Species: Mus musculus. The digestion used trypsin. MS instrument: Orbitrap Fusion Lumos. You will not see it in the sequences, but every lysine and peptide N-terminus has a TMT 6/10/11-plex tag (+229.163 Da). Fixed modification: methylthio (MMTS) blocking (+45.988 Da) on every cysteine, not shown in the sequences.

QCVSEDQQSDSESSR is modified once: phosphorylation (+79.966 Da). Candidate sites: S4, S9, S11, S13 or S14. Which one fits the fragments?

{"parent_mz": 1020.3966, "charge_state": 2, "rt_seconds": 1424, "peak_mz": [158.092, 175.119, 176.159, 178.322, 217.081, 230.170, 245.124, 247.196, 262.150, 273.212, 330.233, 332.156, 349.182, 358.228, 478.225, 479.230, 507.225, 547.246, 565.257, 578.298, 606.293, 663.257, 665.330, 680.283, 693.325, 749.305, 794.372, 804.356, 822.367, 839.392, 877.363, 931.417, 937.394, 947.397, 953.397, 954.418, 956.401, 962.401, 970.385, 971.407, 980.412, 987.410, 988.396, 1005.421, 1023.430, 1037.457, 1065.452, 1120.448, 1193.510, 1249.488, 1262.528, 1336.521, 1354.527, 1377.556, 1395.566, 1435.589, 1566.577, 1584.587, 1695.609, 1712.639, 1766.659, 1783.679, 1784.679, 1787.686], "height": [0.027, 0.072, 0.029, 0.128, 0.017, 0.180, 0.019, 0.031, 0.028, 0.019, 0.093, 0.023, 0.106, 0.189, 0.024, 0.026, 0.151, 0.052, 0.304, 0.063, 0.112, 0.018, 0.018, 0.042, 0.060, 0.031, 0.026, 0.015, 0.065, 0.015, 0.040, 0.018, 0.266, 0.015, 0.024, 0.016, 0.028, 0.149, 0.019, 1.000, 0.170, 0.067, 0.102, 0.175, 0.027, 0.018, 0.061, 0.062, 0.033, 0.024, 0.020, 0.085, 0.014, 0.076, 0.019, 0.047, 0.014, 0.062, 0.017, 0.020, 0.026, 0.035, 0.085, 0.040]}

ion(s): y5 at 565.257 and y6 at 680.283 | fits: S9 | does not fit: S11. Looking at y3 at 349.182, y5 at 565.257 and y6 at 680.283, the match is with S9, not with S13. S9 accounts for b5 at 822.367, b6 at 937.394 and b7 at 1065.452, which S4 cannot do. S9 is the site: QCVSEDQQS[Phospho]DSESSR.

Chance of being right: 0.99
Peak labels: 971.407 is p-H3PO4++ | 565.257 is y5 | 937.394 is b6 | 358.228 is b1 | 230.170 is cleaved tag | 1005.421 is y9-H3PO4 | 507.225 is b2 | 606.293 is b3 | 349.182 is y3 | 330.233 is a1 | 1336.521 is y12-H3PO4 | 1377.556 is b10-H3PO4 | 175.119 is y1 | 822.367 is b5 | 578.298 is a3 | 1584.587 is y14-H3PO4 | 1120.448 is y10-H3PO4 | 1065.452 is b7 | 693.325 is b4 | 547.246 is y5-H2O | 1435.589 is y13-H3PO4 | 680.283 is y6 | 877.363 is y8-H3PO4 | 1193.510 is b8 | 749.305 is y7-H3PO4 | 262.150 is y2 | 158.092 is y1-NH3 | 479.230 is a2 | 794.372 is a5 | 478.225 is y4 | 1249.488 is y11-H3PO4 | 332.156 is y3-NH3 | 1262.528 is b9-H3PO4 | 245.124 is y2-NH3 | 663.257 is y6-NH3 | 665.330 is a4 | 1037.457 is a7 | 217.081 is internal SE | 804.356 is b5-H2O